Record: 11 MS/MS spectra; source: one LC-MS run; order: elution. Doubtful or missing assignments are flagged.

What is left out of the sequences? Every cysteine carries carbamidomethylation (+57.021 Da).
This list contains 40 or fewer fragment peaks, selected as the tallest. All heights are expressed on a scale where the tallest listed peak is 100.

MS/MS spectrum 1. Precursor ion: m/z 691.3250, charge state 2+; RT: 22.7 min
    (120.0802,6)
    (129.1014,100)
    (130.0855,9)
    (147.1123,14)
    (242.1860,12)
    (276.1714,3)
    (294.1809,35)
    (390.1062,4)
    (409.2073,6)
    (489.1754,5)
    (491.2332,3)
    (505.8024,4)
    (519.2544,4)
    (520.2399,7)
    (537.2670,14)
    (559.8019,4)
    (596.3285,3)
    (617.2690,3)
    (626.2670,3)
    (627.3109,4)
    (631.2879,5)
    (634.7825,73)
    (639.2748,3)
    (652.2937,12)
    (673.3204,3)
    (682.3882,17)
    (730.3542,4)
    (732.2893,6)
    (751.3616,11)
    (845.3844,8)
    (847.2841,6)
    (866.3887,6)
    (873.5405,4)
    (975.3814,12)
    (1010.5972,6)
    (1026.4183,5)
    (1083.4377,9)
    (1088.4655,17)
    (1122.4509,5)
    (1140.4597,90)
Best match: IKGGCDVDQDFK (prob. 99%)
Mods: only the fixed ones; Chemical formula: C58H92N16O21S; Theoretical neutral mass: 1380.6344 Da; Precursor neutral mass: 1380.635 Da; Residues whose order the peaks leave open: none
Ions assigned: y1+ 147.1123; y2+ 294.1809; y3+ 409.2073; y4+ 537.2670; y5+ 652.2937; y6+ 751.3616; y7+ 866.3887; y8+ 1026.4183; y9+ 1083.4377; y10+ 1140.4597; y11++ 634.7825; b2+ 242.1860; b6+ 631.2879; b7+ 730.3542; b8+ 845.3844; b10+ 1088.4655; y1-H2O+ 129.1014; y1-NH3+ 130.0855; y2-H2O+ 276.1714; y4-H2O+ 519.2544; y4-NH3+ 520.2399; y10-H2O+ 1122.4509; y11-NH3++ 626.2670; int(GGCD) 390.1062; imm(F) 120.0802

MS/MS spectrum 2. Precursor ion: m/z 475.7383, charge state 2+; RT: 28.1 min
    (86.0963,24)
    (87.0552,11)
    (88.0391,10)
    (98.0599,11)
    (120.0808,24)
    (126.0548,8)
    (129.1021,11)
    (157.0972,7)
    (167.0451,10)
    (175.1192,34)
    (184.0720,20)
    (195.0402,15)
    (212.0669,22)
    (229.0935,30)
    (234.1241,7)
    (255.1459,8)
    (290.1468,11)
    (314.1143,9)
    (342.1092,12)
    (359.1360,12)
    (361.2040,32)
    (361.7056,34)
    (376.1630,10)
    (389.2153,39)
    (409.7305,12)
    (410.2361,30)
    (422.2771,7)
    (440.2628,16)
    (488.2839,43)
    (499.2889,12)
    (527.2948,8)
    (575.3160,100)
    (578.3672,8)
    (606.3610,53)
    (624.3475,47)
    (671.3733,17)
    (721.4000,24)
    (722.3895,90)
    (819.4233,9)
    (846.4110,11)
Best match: NNFSVVDR (prob. 99%)
Mods: none; Chemical formula: C40H63N13O14; Theoretical neutral mass: 949.4617 Da; Precursor neutral mass: 949.462 Da; Residues whose order the peaks leave open: none
Ions assigned: y1+ 175.1192; y2+ 290.1468; y3+ 389.2153; y4+ 488.2839; y5+ 575.3160; y6+ 722.3895; b2+ 229.0935; b3+ 376.1630; b2-NH3+ 212.0669; b3-NH3+ 359.1360; a1+ 87.0552; imm(D) 88.0391; imm(F) 120.0808
Further peaks fit a co-eluting peptide: KPSPPVPPPSPAPR, 3+, precursor 475.27. Ions: y4+ 440.2628; y5+ 527.2948; b6+ 606.3610; y6+ 624.3475; y7+ 721.4000

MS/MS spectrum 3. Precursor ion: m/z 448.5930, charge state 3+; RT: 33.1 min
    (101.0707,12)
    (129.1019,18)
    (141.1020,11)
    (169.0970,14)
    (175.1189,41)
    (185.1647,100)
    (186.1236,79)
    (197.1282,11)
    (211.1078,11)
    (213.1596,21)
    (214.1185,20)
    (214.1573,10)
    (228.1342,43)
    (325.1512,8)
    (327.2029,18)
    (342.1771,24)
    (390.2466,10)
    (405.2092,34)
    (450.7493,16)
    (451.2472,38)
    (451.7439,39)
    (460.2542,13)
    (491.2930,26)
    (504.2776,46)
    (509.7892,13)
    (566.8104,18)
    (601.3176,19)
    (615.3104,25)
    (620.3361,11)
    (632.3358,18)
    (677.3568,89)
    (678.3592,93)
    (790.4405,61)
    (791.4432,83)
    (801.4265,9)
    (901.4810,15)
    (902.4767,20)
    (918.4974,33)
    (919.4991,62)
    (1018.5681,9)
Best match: VLNVQLGETSKR (prob. 99%)
Mods: none; Chemical formula: C57H102N18O19; Theoretical neutral mass: 1342.7569 Da; Precursor neutral mass: 1342.757 Da; Residues whose order the peaks leave open: V1-L2, S10-K11
Ions assigned: y1+ 175.1189; y3+ 390.2466; y4+ 491.2930; y5+ 620.3361; y6+ 677.3568; y7+ 790.4405; y8+ 918.4974; b2+ 213.1596; b3+ 327.2029; y8-NH3+ 901.4810; y8-H2O++ 450.7493; a2+ 185.1647; int(NVQ) 342.1771; imm(Q) 101.0707
Further peaks fit a co-eluting peptide: TKEIELQVTER, 3+, precursor 449.25. Ions: y3+ 405.2092; y4+ 504.2776; b5+ 601.3176; y5+ 632.3358

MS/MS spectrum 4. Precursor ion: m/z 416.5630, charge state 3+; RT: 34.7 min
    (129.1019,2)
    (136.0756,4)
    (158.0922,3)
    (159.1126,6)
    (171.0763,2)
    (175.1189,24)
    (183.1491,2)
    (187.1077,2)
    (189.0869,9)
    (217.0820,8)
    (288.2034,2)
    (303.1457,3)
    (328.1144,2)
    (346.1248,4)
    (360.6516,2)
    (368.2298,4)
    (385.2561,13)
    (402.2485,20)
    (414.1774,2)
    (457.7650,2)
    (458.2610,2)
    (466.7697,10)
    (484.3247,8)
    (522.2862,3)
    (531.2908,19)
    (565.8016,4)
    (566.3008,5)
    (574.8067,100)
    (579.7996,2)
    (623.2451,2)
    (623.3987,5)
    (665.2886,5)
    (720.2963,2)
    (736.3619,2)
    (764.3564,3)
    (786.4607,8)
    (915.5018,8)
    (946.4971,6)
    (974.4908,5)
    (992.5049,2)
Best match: VSEEYRVPLR (prob. 99%)
Mods: none; Chemical formula: C55H90N16O17; Theoretical neutral mass: 1246.6670 Da; Precursor neutral mass: 1246.667 Da; Residues whose order the peaks leave open: Y5-R6
Ions assigned: y1+ 175.1189; y2+ 288.2034; y3+ 385.2561; y4+ 484.3247; y6++ 402.2485; y7++ 466.7697; y8++ 531.2908; y9++ 574.8067; b2+ 187.1077; b6+ 764.3564; y1-NH3+ 158.0922; y3-NH3+ 368.2298; y5-NH3+ 623.3987; y6-NH3+ 786.4607; y7-NH3+ 915.5018; y7-H2O++ 457.7650; y7-NH3++ 458.2610; y8-H2O++ 522.2862; y9-H2O++ 565.8016; a2+ 159.1126; a6+ 736.3619; int(SE-CO) 189.0869; int(SE) 217.0820; int(SEE-H2O) 328.1144; int(SEE) 346.1248; imm(Y) 136.0756; y9-H2O++ iso1 566.3008

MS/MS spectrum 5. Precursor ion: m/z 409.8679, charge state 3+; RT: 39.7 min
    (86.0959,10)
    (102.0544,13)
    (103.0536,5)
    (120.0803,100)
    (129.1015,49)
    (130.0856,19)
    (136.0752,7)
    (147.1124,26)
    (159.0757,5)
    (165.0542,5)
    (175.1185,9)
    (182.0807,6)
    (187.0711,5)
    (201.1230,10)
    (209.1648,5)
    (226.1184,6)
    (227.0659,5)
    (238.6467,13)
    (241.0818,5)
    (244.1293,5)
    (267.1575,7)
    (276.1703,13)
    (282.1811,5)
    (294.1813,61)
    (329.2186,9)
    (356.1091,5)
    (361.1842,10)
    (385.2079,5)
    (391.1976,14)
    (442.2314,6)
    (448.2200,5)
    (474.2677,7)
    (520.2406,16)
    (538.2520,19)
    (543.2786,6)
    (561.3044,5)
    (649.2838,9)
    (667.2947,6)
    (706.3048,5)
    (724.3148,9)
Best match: EEVGKFDFEK (prob. 85%)
Mods: none; Chemical formula: C56H82N12O19; Theoretical neutral mass: 1226.5819 Da; Precursor neutral mass: 1226.582 Da; Residues whose order the peaks leave open: E1-K5, D7-E9
Ions assigned: y1+ 147.1124; y4+ 538.2520; b5+ 543.2786; y1-H2O+ 129.1015; y1-NH3+ 130.0856; y4-H2O+ 520.2406; b2-H2O+ 241.0818; a1+ 102.0544; int(KFD) 391.1976; int(GKFD) 448.2200; imm(F) 120.0803

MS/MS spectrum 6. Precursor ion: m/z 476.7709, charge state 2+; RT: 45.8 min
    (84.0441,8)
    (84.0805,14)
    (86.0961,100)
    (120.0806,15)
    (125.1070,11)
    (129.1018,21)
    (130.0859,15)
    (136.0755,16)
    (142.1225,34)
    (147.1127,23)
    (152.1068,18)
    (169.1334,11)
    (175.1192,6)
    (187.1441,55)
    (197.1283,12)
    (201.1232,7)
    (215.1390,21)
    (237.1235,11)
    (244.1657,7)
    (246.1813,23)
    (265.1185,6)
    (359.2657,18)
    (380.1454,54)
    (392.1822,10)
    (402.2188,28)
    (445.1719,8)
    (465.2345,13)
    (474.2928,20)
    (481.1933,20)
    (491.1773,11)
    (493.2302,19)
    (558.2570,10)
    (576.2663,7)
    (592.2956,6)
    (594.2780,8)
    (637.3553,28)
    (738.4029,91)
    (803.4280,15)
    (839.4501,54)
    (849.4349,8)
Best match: LTTYDIVK (prob. 99%)
Mods: none; Chemical formula: C44H73N9O14; Theoretical neutral mass: 951.5277 Da; Precursor neutral mass: 951.527 Da; Residues whose order the peaks leave open: none
Ions assigned: y1+ 147.1127; y2+ 246.1813; y3+ 359.2657; y4+ 474.2928; y5+ 637.3553; y6+ 738.4029; y7+ 839.4501; b2+ 215.1390; b5+ 594.2780; y1-H2O+ 129.1018; y1-NH3+ 130.0859; b2-H2O+ 197.1283; b5-H2O+ 576.2663; a2+ 187.1441; int(TY-CO) 237.1235; int(TY) 265.1185; int(TYD) 380.1454; int(YDI) 392.1822; int(TTYD) 481.1933; int(TYDI) 493.2302; imm(K-NH3) 84.0805; imm(L/I) 86.0961; imm(Y) 136.0755

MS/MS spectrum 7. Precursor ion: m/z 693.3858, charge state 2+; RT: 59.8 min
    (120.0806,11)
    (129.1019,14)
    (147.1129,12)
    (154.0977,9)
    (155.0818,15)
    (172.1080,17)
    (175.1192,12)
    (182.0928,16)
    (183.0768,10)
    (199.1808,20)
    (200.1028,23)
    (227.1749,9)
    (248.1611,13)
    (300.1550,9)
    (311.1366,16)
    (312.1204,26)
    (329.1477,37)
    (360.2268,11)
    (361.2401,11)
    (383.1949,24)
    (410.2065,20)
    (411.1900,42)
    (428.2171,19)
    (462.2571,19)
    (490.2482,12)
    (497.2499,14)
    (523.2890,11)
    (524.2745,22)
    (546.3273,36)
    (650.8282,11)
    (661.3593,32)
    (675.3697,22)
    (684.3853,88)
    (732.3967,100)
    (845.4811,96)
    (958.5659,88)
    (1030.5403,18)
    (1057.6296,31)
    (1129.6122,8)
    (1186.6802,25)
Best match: QAEVLLADGQLTK (prob. 70%) or QAEVILADGQLTK (prob. 25%)
Precursor neutral mass: 1384.757 Da
Ions assigned (top candidate): y1+ 147.1129; y2+ 248.1611; y3+ 361.2401; y5+ 546.3273; y6+ 661.3593; y7+ 732.3967; y8+ 845.4811; y9+ 958.5659; y10+ 1057.6296; y11+ 1186.6802; b2+ 200.1028; b3+ 329.1477; b4+ 428.2171; y1-H2O+ 129.1019; b2-H2O+ 182.0928; b2-NH3+ 183.0768; b3-H2O+ 311.1366; b3-NH3+ 312.1204; b4-H2O+ 410.2065; b4-NH3+ 411.1900; b5-H2O+ 523.2890; b5-NH3+ 524.2745; a2+ 172.1080; prec-H2O++ 684.3853; int(LL-CO) 199.1808; int(LL) 227.1749; int(AEV) 300.1550

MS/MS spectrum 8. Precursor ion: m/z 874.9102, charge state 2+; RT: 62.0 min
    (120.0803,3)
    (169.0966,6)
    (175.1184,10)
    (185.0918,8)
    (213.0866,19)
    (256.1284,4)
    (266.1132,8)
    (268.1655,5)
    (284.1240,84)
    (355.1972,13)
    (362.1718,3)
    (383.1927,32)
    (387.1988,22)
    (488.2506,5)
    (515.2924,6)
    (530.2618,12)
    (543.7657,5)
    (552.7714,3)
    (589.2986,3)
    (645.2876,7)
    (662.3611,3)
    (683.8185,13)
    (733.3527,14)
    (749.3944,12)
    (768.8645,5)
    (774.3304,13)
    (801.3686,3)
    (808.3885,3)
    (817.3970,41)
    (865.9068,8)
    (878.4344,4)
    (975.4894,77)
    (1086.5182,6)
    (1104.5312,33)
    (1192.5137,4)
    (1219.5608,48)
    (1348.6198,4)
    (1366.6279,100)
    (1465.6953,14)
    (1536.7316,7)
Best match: DPAVFDEPESFKPDR (prob. 99%)
Mods: none; Chemical formula: C78H113N19O27; Theoretical neutral mass: 1747.8053 Da; Precursor neutral mass: 1747.806 Da; Residues whose order the peaks leave open: P13-D14
Ions assigned: y1+ 175.1184; y3+ 387.1988; y4+ 515.2924; y5+ 662.3611; y6+ 749.3944; y7+ 878.4344; y8+ 975.4894; y8++ 488.2506; y9+ 1104.5312; y9++ 552.7714; y10+ 1219.5608; y11+ 1366.6279; y11++ 683.8185; y12+ 1465.6953; y12++ 733.3527; y13+ 1536.7316; y13++ 768.8645; y14++ 817.3970; b2+ 213.0866; b3+ 284.1240; b4+ 383.1927; b5+ 530.2618; b6+ 645.2876; b7+ 774.3304; y9-H2O+ 1086.5182; y9-H2O++ 543.7657; y11-H2O+ 1348.6198; y14-H2O++ 808.3885; b3-H2O+ 266.1132; a2+ 185.0918; a3+ 256.1284; a4+ 355.1972; prec-H2O++ 865.9068; int(PA) 169.0966; int(PAV) 268.1655; int(VFD) 362.1718; int(PESFK) 589.2986; imm(F) 120.0803

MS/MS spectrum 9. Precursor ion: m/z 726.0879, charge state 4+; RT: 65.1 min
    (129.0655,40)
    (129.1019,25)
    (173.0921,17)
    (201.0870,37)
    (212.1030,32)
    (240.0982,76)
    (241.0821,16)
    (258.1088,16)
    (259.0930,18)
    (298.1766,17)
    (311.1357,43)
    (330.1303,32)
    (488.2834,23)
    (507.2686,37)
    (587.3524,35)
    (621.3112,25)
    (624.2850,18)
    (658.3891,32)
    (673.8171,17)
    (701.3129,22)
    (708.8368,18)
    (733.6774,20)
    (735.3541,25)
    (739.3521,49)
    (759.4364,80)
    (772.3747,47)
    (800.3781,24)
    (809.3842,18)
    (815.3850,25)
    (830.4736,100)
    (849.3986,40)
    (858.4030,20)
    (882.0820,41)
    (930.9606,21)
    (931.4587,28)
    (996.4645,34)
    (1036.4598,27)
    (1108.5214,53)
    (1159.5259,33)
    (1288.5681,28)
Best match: EQAEEVGGDDKEVVKEYFNNNGFQR (prob. 99%)
Mods: none; Chemical formula: C124H185N35O46; Theoretical neutral mass: 2900.3213 Da; Precursor neutral mass: 2900.322 Da; Residues whose order the peaks leave open: E1-Q2, G7-V14, G22-R25
Ions assigned: y4+ 507.2686; y5+ 621.3112; y6+ 735.3541; y7+ 849.3986; y8+ 996.4645; y9+ 1159.5259; y10+ 1288.5681; y11++ 708.8368; y19++ 1108.5214; y19+++ 739.3521; y20+++ 772.3747; y21+++ 815.3850; y22+++ 858.4030; y23+++ 882.0820; b2+ 258.1088; b2-H2O+ 240.0982; b2-NH3+ 241.0821; b3-H2O+ 311.1357; int(AE-CO) 173.0921; int(AE) 201.0870; int(EE) 259.0930; int(AEE) 330.1303
Further peaks fit a co-eluting peptide: TTITM(+15.99)DKNDPNVATAVAELR, 3+, precursor 726.04. Ions: y4+ 488.2834; y5+ 587.3524; y6+ 658.3891; y7+ 759.4364; y8+ 830.4736; b9+ 1036.4598

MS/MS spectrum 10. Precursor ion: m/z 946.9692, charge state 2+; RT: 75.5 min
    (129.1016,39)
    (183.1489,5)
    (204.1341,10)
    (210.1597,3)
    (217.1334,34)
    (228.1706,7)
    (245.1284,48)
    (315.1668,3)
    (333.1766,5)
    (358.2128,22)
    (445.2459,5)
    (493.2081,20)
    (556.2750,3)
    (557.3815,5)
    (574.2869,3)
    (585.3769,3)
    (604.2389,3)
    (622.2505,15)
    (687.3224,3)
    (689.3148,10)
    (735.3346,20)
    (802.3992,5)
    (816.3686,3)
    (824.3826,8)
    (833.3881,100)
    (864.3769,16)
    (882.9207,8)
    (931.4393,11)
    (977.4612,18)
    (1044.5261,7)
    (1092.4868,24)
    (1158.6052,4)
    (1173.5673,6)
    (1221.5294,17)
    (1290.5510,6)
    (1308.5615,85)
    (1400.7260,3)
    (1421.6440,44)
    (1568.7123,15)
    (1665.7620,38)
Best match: KVPFISEDLELECEGK (prob. 99%)
Mods: only the fixed ones; Chemical formula: C83H133N19O29S; Theoretical neutral mass: 1891.9237 Da; Precursor neutral mass: 1891.924 Da; Residues whose order the peaks leave open: G15-K16
Ions assigned: y2+ 204.1341; y3+ 333.1766; y4+ 493.2081; y5+ 622.2505; y6+ 735.3346; y7+ 864.3769; y8+ 977.4612; y9+ 1092.4868; y10+ 1221.5294; y11+ 1308.5615; y12+ 1421.6440; y13+ 1568.7123; y14+ 1665.7620; y14++ 833.3881; y15++ 882.9207; b2+ 228.1706; b5+ 585.3769; b10+ 1158.6052; b12+ 1400.7260; y1-H2O+ 129.1016; y3-H2O+ 315.1668; y5-H2O+ 604.2389; y11-H2O+ 1290.5510; y14-H2O++ 824.3826; b2-H2O+ 210.1597; a5+ 557.3815; int(PF-CO) 217.1334; int(PF) 245.1284; int(PFI) 358.2128; int(PFIS) 445.2459; int(PFISE) 574.2869; int(PFISED) 689.3148

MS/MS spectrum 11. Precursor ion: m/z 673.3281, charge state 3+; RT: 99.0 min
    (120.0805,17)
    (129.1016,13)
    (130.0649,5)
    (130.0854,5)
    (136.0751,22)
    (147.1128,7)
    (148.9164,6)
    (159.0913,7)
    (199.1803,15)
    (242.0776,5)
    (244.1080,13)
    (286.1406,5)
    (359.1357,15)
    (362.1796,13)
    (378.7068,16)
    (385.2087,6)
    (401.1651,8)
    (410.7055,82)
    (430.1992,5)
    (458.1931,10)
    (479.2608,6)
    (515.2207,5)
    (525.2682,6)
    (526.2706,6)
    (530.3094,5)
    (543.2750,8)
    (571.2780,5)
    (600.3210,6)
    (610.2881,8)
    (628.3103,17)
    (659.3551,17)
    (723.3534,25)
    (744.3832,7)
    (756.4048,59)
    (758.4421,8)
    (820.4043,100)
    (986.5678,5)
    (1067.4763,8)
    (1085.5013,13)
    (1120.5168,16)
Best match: GWDVGILGDDGIPPM(+15.99)FAGGK (prob. 90%)
Mods: oxidation on M15; Chemical formula: C91H136N22O28S; Theoretical neutral mass: 2016.9615 Da; Precursor neutral mass: 2016.962 Da; Residues whose order the peaks leave open: G1-W2, V4-G5, L7-G11, P14-M15, F16-G19
Ions assigned: y1+ 147.1128; y5+ 479.2608; y7+ 723.3534; y7++ 362.1796; y8+ 820.4043; y8++ 410.7055; b2+ 244.1080; b3+ 359.1357; b5+ 515.2207; b6+ 628.3103; b11+ 1085.5013; y1-H2O+ 129.1016; y1-NH3+ 130.0854; y7-CH4SO+ 659.3551; y8-CH4SO+ 756.4048; y8-CH4SO++ 378.7068; b11-H2O+ 1067.4763; int(LGD) 286.1406; int(DVGI) 385.2087; int(LGDD) 401.1651; imm(F) 120.0805; imm(W) 159.0913

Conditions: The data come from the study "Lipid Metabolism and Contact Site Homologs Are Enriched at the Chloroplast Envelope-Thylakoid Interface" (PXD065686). Sampled organism(s): Lathyrus oleraceus. Recorded for this sample: material: chloroplast membrane fraction; extract: sucrose gradient membrane fraction, in-gel tryptic digest. The peptides come from proteins digested with trypsin. Measurements were performed with Orbitrap Eclipse as the instrument.